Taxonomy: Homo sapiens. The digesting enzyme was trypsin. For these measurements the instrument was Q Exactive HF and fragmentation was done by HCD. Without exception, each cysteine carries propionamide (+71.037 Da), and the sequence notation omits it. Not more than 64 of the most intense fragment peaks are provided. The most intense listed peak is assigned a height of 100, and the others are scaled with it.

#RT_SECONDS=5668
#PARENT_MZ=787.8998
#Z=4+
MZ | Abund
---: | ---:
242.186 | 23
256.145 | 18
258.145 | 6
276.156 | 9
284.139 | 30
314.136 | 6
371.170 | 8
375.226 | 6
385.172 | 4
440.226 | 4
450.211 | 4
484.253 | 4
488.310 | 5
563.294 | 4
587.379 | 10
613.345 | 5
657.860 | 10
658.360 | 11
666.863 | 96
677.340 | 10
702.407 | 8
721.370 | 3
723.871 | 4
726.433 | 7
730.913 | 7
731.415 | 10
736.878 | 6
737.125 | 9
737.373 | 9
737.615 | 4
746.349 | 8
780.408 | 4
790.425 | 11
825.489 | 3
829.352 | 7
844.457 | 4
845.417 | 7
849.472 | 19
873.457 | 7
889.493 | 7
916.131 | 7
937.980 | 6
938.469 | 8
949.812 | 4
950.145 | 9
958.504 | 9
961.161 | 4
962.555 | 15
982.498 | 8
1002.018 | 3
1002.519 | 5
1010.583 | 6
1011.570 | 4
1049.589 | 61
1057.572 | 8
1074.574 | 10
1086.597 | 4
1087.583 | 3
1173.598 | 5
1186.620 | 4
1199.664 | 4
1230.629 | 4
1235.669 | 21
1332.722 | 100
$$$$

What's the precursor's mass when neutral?
The value is 3147.570 Da, the product of (m/z − 1.00728) and 4.

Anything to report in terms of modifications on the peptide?
Yes. What should be reported: oxidation on M26.

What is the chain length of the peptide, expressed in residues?
27 residues.

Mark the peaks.
y3 +QM(ox)R = 450.211 | y4 +I = 563.294 | y5 +N = 677.340 | y6 +L = 790.425 | y7 +V = 889.493 | y9 +GQ = 1074.574 | y12 2+ +EDK = 723.871 | y13 2+ +L = 780.408 | y14 2+ +W = 873.457 | y15 2+ +E = 937.980 | y16 2+ +K = 1002.018 | y19 2+ +DDI = 1173.598 | y23 3+ = 916.131 | y24 3+ +T = 949.812 | y25 4+ +P = 736.878 | y5-CH4SO = 613.345 | y7-CH4SO = 825.489 | b3-H2O = 284.139 | y25 4+ 13C = 737.125 | y25 4+ 13C2 = 737.373 | y24 3+ 13C = 950.145 | y16 2+ 13C = 1002.519

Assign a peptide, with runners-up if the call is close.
{"GFPTDATLDDIKEWLEDKGQVLNIQM(ox)R": "almost certain"}